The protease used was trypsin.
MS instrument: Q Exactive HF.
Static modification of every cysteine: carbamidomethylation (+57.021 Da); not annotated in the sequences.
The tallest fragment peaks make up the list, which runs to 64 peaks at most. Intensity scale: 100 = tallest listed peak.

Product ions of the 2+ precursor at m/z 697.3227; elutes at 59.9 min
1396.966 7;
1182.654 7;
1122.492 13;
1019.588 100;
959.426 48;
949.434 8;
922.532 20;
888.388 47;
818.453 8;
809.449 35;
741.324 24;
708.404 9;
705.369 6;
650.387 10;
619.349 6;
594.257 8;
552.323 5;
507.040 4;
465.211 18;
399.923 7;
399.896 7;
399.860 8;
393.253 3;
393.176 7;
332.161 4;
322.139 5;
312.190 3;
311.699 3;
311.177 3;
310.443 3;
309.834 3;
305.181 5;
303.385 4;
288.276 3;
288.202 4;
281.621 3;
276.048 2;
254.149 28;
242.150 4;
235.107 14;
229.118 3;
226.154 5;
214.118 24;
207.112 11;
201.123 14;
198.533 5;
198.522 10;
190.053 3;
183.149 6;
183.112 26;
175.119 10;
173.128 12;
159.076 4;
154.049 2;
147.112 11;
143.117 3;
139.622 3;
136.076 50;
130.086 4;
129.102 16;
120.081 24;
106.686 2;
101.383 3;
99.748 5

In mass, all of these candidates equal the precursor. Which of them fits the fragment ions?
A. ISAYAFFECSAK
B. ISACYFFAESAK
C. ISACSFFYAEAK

A

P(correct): 99%
Assigned peaks:
| m/z | ion |
|---|---|
| 120.081 | immonium F |
| 129.102 | y1-H2O |
| 130.086 | y1-NH3 |
| 136.076 | immonium Y |
| 147.112 | y1 |
| 159.076 | int. SA |
| 173.128 | a2 |
| 183.112 | b2-H2O |
| 201.123 | b2 |
| 207.112 | int. AY-CO |
| 235.107 | int. AY |
| 254.149 | b3-H2O |
| 305.181 | y3 |
| 322.139 | int. SAY |
| 393.176 | int. SAYA |
| 465.211 | y4 |
| 594.257 | y5 |
| 741.324 | y6 |
| 888.388 | y7 |
| 959.426 | y8 |
| 1122.492 | y9 |